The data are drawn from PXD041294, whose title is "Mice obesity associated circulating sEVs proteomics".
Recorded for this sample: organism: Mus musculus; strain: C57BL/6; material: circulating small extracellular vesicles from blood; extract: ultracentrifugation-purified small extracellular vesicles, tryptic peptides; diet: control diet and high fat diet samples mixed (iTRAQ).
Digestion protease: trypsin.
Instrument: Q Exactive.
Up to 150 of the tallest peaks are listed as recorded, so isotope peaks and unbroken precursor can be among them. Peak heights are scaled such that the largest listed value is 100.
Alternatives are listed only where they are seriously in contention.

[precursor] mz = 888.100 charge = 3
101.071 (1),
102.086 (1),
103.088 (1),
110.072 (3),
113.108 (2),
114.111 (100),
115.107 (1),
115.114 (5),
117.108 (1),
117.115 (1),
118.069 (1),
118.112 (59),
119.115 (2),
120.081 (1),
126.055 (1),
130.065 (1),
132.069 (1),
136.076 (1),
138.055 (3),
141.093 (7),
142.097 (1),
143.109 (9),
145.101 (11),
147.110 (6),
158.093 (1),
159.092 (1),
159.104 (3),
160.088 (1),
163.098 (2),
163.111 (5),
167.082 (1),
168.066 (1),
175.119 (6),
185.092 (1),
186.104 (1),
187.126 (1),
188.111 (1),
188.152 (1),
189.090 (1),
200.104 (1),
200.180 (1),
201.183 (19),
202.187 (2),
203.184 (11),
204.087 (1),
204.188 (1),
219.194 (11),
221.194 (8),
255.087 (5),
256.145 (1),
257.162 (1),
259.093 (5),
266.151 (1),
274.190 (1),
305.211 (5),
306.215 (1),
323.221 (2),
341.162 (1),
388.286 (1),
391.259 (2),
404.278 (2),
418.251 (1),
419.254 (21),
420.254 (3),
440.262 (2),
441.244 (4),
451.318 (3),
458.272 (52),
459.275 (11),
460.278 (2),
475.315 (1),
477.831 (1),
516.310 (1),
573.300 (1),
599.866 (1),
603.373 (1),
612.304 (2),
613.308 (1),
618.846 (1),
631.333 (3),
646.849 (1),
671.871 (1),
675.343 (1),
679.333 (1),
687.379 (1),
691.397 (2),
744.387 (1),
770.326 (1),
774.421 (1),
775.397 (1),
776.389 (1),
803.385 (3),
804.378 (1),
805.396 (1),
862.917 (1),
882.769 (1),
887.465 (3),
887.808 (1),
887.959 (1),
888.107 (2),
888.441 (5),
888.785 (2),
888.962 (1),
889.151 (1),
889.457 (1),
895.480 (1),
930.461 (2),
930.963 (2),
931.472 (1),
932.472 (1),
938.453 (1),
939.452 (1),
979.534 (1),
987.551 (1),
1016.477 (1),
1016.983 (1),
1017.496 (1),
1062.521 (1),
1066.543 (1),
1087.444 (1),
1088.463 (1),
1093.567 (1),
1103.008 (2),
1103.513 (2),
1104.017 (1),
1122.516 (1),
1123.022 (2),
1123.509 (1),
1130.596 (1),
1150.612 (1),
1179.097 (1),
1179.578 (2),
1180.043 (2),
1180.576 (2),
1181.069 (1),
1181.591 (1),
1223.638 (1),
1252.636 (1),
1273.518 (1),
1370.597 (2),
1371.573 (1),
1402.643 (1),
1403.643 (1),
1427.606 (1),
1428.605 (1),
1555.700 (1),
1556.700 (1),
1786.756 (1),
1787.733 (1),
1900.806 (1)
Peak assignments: y1 +R at 175.119, y2 +V at 274.190, y4 +PS at 458.272, y5 +D at 573.300, y7 +TT at 775.397, y8 +Y at 938.453, y9 +C[+45.9877] at 1087.444, y10 +W at 1273.518, y11 +P at 1370.597, y12 +G at 1427.606, y13++ +K[+304.2054] at 930.461, y15++ +GD at 1016.477, y17++ +PD at 1122.516, b1 +[+304.2054]-N at 419.254, b2 +P at 516.310, b3 +D at 631.333, b5 +GD at 803.385, b7++ +K[+304.2054]G at 646.849, b10++ +PWC[+45.9877] at 862.917, b14++ at 1103.008, y1-NH3 at 158.093, y2-NH3 at 257.162, y4-H2O at 440.262, y4-NH3 at 441.244, a1 at 391.259, int(PS-H2O) at 167.082, int(PS) at 185.092, int(GPW) at 341.162, Y immonium at 136.076, W immonium at 159.092, cleaved tag at 305.211, reporter at 113.108, reporter at 114.111, reporter at 115.107, reporter at 115.114, reporter at 117.108, reporter at 117.115, reporter at 118.112, reporter at 119.115, cleaved tag iso1 at 306.215, b1 iso1 at 420.254, y4 iso1 at 459.275, y4 iso2 at 460.278, y13++ iso1 at 930.963, y13++ iso2 at 931.472, y8 iso1 at 939.452, y15++ iso1 at 1016.983, b14++ iso1 at 1103.513, b14++ iso2 at 1104.017, y17++ iso1 at 1123.022, y12 iso1 at 1428.605
Proposed peptides:
1. [+304.2054]-NPDGDK[+304.2054]GPWC[+45.9877]YTTDPSVR - 90%
Measured neutral mass: 2661.278 Da